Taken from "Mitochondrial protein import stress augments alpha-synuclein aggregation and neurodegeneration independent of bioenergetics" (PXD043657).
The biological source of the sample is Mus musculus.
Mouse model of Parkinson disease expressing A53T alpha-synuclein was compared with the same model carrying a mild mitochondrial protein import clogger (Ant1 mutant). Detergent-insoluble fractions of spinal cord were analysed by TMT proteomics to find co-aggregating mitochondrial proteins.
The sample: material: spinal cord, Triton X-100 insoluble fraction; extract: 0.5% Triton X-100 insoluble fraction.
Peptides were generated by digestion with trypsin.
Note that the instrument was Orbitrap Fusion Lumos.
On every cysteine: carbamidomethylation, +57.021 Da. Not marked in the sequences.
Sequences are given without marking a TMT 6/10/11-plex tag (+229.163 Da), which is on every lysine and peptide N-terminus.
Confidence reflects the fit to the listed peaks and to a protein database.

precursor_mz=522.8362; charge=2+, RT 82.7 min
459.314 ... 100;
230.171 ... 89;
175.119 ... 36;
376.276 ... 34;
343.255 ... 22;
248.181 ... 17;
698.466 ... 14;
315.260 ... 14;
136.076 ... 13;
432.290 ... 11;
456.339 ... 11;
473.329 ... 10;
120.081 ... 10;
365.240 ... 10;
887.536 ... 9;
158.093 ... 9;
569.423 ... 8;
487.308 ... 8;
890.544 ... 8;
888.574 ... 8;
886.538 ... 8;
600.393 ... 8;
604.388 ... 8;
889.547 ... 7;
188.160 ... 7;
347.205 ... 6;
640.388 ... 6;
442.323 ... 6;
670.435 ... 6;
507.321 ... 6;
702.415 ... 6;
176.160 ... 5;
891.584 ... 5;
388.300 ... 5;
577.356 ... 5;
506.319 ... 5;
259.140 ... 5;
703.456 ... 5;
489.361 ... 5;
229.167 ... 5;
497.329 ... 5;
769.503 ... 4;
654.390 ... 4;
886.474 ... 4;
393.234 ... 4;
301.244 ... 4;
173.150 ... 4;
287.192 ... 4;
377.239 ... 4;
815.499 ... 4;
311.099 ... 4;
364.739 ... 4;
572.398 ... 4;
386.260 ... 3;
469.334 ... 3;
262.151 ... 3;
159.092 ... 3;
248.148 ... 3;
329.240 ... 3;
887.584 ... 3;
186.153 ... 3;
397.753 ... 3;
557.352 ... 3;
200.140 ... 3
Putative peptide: LLLEATR
Confidence: 99%
Not ruled out: -
Modifications: only the fixed ones | Formula: C44[13C]4H86N11[15N]O13 | Monoisotopic mass: 1043.6542 Da | Share of listed intensity explained: 35% | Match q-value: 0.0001 | Source protein: RNA-binding protein 28 (Rbm28, Q8CGC6) | Residues: 496-502 | Protein's organism: Mus musculus | Measured neutral mass: 1043.658 Da
Annotated peaks:
230.171,cleaved tag
175.119,y1
343.255,b1
698.466,b4
315.260,a1
456.339,b2
158.093,y1-17
569.423,b3
347.205,y3
702.415,y6
259.140,y2-17
769.503,b5